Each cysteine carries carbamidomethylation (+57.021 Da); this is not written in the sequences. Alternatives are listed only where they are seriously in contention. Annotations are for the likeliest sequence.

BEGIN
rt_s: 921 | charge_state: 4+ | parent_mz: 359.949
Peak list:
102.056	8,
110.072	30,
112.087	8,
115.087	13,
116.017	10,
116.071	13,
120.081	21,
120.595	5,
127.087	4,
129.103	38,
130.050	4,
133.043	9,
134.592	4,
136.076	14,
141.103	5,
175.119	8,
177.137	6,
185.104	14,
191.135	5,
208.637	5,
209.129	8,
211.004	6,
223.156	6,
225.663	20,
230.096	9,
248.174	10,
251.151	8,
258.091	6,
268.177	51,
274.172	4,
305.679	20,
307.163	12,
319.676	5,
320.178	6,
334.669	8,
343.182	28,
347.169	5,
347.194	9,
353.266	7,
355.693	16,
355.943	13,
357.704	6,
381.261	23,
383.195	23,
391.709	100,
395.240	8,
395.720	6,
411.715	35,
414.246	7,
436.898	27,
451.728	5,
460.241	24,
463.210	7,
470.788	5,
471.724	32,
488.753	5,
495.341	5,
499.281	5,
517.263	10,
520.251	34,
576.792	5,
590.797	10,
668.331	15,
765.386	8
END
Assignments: y1 +P 116.071; y5^2 343.182; y6^2 +P 391.709; y7^2 +C 471.724; y8^2 +P 520.251; y8^3 347.169; y9^2 +L 576.792; y10^3 +R 436.898; b4 495.341; b4^2 248.174; y2-H2O 258.091; y5-NH3 668.331; y5-NH3^2 334.669; y6-NH3 765.386; y6-NH3^2 383.195; y7-NH3^2 463.210; b2-NH3 268.177; b2-NH3^2 134.592; b3-NH3 381.261; b3-NH3^2 191.135; b5-NH3^2 319.676; precursor-NH3^4 355.693; Imm-R-NH3 112.087; Imm-C(cam) 133.043; precursor-NH3^4+i 355.943
Putative peptide: KRLPCPPRRCP
Confidence: low, 50%
Lower-ranked matches: KRIPCPPRRCP (low, 50%)
Mass alone cannot separate the I and L versions.

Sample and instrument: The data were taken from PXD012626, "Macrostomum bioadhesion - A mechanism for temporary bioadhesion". This one is from Macrostomum lignano. Recorded for this sample: strain: DV1; material: tail tissue; extract: deglycosylated. Digestion was done with Lys-N. The fragmentation method was HCD, and the measurements were made on Q Exactive.